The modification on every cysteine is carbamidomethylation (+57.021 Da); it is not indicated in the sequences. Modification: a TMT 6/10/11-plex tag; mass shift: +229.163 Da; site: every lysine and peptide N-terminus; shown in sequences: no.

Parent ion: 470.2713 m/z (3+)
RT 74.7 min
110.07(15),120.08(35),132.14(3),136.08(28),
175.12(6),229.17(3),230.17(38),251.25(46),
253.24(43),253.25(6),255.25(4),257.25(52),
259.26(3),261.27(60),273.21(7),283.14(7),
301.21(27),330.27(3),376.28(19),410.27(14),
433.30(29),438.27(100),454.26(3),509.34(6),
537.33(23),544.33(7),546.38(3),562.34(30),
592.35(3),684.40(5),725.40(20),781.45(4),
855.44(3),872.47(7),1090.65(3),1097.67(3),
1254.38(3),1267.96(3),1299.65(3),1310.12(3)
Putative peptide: AHVFYEGK
Assignment confidence: almost certain
Chemical formula: C61[13C]8H103N13[15N]2O16; Calculated monoisotopic mass: 1407.7916 Da; Explained intensity: 61%; Cleavages seen: 7 of 7; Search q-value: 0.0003; From protein: Poly [ADP-ribose] polymerase (MGAL_10B064142, A0A8B6HEG2); Precursor neutral mass: 1407.792 Da; Order taken from the database: none
Assigned peaks: b2 438.27 | whole tag 230.17 | F immonium 120.08 | y3 562.34 | y2 433.30 | Y immonium 136.08 | b1 301.21 | b3 537.33 | y4 725.40 | y1 376.28 | H immonium 110.07 | a2 410.27 | y5 872.47 | a1 273.21 | y3-H2O 544.33 | a3 509.34 | b4 684.40 | y5-NH3 855.44

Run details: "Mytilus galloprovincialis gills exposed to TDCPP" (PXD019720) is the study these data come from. The sample was prepared from Mytilus galloprovincialis. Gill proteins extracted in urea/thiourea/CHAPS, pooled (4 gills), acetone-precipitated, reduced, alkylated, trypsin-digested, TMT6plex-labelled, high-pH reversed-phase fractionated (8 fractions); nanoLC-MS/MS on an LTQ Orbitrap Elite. Digestion was done with trypsin. Mass spectrometer: LTQ Orbitrap Elite.